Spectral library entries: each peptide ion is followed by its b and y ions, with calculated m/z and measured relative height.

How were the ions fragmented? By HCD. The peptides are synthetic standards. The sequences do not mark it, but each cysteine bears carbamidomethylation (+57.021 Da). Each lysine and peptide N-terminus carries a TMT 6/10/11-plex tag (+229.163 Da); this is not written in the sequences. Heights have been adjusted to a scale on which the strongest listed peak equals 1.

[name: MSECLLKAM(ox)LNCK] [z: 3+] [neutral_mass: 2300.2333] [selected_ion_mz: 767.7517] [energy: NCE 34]
m/z, Relative, Annotation
361.21, 0.50, b1
376.28, 0.33, y1
536.31, 0.17, y2
577.29, 0.17, b3
650.35, 0.33, y3
660.87, 1.00, b7^2
696.39, 0.67, b8^2
737.32, 0.17, b4
763.43, 0.50, y4
769.91, 0.17, b9^2
850.40, 0.17, b5
963.48, 0.17, b6
END

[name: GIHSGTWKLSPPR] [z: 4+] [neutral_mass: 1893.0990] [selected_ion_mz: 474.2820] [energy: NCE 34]
m/z, Relative, Annotation
175.12, 0.16, y1
185.12, 0.01, y3^2
269.17, 0.49, b3^2
272.17, 0.03, y2
287.19, 0.16, b1
312.69, 0.28, b4^2
341.20, 0.13, b5^2
369.22, 0.29, y3
371.56, 0.02, y7^3
391.72, 0.08, b6^2
400.28, 1.00, b2
442.60, 0.13, b8^3
453.26, 0.02, y10^3
456.26, 0.23, y4
463.80, 0.39, y6^2
480.29, 0.06, b9^3
484.76, 0.03, b7^2
498.95, 0.03, y11^3
537.33, 0.18, b3
556.84, 0.43, y7^2
569.34, 0.23, y5
574.00, 0.06, b12^3
607.37, 0.22, y8^2
624.37, 0.03, b4
635.88, 0.53, y9^2
663.39, 0.02, b8^2
679.39, 0.71, y10^2
681.39, 0.02, b5
END

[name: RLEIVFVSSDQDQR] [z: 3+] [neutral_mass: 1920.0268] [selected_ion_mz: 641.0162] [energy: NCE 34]
m/z, Relative, Annotation
175.12, 0.13, y1
193.64, 0.03, b1^2
303.18, 1.00, y2
314.70, 0.28, b3^2
371.24, 0.14, b4^2
386.27, 0.01, b1
418.20, 0.03, y3
420.78, 0.32, b5^2
494.31, 0.57, b6^2
543.85, 0.27, b7^2
546.26, 0.23, y4
587.36, 0.10, b8^2
628.40, 0.07, b3
630.88, 0.02, b9^2
661.29, 0.08, y5
688.39, 0.20, b10^2
741.48, 0.07, b4
748.32, 0.16, y6
752.42, 0.01, b11^2
809.94, 0.24, b12^2
835.35, 0.45, y7
840.55, 0.12, b5
873.96, 0.01, b13^2
934.42, 0.14, y8
987.62, 0.12, b6
1081.49, 0.08, y9
1086.69, 0.03, b7
1180.56, 0.02, y10
END

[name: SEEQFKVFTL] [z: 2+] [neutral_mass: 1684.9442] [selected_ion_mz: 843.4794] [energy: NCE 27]
m/z, Relative, Annotation
233.15, 0.02, y2
317.20, 0.09, b1
446.24, 0.12, b2
575.29, 0.16, b3
604.34, 0.35, b6^2
653.87, 0.78, b7^2
703.35, 0.08, b4
727.41, 1.00, b8^2
777.93, 0.85, b9^2
836.54, 0.06, y5
850.41, 0.09, b5
983.61, 0.06, y6
1111.67, 0.08, y7
1240.71, 0.05, y8
1306.74, 0.02, b7
1369.76, 0.03, y9
END